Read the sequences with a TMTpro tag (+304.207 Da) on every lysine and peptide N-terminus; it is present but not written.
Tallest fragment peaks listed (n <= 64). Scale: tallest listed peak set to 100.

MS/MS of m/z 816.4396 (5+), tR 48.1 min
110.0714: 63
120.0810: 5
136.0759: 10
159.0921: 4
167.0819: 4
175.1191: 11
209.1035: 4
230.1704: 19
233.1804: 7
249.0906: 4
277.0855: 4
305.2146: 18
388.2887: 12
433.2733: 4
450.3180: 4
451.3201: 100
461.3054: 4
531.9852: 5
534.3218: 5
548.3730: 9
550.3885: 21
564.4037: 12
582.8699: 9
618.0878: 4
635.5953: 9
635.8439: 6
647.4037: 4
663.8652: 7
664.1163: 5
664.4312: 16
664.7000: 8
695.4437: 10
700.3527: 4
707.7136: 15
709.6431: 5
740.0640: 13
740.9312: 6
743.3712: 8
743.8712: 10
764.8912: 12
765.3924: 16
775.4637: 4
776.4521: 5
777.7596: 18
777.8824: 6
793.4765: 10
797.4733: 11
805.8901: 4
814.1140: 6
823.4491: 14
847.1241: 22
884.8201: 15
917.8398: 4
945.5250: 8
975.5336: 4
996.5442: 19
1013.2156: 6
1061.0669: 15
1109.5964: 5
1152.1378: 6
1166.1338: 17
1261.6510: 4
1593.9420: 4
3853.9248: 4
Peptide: VGRKDGQMLPGEDEPLHALVTANTM[Oxidation]ENVK
Confidence in the match: 99%
Molecular formula: C157[13C]21H296N42[15N]6O55S2
Monoisotopic mass: 4077.1809 Da
Error: -4.7 ppm
Bond coverage: 17 of 28
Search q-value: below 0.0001
Protein: Splicing factor 1 (SF1, Q15637)
Observed mass: 4077.162 Da
Residues the ladder does not order: V1-G2, R3-D5, G6-M8, P10-D13, T21-N23, T24-M25
Annotation:
immonium H: 110.07
HA internal: 209.10
TM[Oxidation] internal: 249.09
M[Oxidation]E internal: 277.09
whole tag: 305.21
y1: 451.32
b2: 461.31
b9^3: 531.99
y2: 550.39
b5^2: 582.87
y3-17: 647.40
y3: 664.43
b13^3: 664.70
b14^3: 707.71
b15^3: 740.06
b8^2: 740.93
y4-18: 775.46
y4-17: 776.45
b16^3: 777.76
y4: 793.48
b9^2: 797.47
b17^3: 823.45
b18^3: 847.12
b19^3: 884.82
b20^3: 917.84
b13^2: 996.54
b23^3: 1013.22
b14^2: 1061.07
b15^2: 1109.60
b16^2: 1166.13
b9: 1593.94

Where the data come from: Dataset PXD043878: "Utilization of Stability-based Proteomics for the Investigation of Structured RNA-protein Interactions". Sample from Homo sapiens. Recorded for this sample: strain: LNCaP; material: nuclear lysate. Protease: trypsin. How were the spectra acquired? On Orbitrap Exploris 480, using HCD.